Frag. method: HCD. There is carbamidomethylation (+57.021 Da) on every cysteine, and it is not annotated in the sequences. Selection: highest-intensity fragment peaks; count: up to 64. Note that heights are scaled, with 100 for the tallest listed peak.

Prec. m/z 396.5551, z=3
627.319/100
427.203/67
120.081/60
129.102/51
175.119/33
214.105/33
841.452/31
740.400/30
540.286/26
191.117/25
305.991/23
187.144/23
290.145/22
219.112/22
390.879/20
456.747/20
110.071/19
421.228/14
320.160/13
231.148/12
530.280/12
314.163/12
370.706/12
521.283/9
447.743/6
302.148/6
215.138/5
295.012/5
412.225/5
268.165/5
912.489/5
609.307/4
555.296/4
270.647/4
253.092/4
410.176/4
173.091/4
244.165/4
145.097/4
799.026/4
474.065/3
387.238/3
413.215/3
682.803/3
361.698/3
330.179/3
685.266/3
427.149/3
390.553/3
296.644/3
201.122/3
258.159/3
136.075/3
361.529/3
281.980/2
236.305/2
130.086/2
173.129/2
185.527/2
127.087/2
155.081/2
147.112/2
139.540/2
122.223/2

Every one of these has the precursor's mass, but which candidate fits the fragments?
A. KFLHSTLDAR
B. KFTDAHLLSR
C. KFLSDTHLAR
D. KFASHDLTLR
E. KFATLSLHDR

Answer E: KFATLSLHDR. Series b and y, matched ions: 4 for A, 4 for B, 4 for C, 6 for D and 15 for E.

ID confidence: confident, 99%
Interpreted peaks:
| m/z | ion |
|---|---|
| 110.07 | immonium H |
| 120.08 | immonium F |
| 145.10 | internal-AT-CO |
| 155.08 | internal-AT-H2O |
| 173.09 | internal-AT |
| 173.13 | internal-LS-CO |
| 175.12 | y(1) |
| 187.14 | internal-TL-CO |
| 191.12 | internal-FA-CO |
| 201.12 | internal-LS |
| 214.11 | y(3)²⁺ |
| 215.14 | internal-TL |
| 219.11 | internal-FA |
| 253.09 | internal-HD |
| 258.16 | b(2)-H2O |
| 270.65 | y(4)²⁺ |
| 290.15 | y(2) |
| 302.15 | internal-FAT-H2O |
| 314.16 | y(5)²⁺ |
| 320.16 | internal-FAT |
| 330.18 | b(3)-NH3 |
| 361.70 | y(6)-H2O²⁺ |
| 370.71 | y(6)²⁺ |
| 390.55 | precursor-H2O³⁺ |
| 390.88 | precursor-NH3³⁺ |
| 410.18 | y(3)-NH3 |
| 412.23 | y(7)-H2O²⁺ |
| 421.23 | y(7)²⁺ |
| 427.20 | y(3) |
| 447.74 | y(8)-H2O²⁺ |
| 456.75 | y(8)²⁺ |
| 530.28 | y(9)²⁺ |
| 540.29 | y(4) |
| 609.31 | y(5)-H2O |
| 627.32 | y(5) |
| 740.40 | y(6) |
| 841.45 | y(7) |
| 912.49 | y(8) |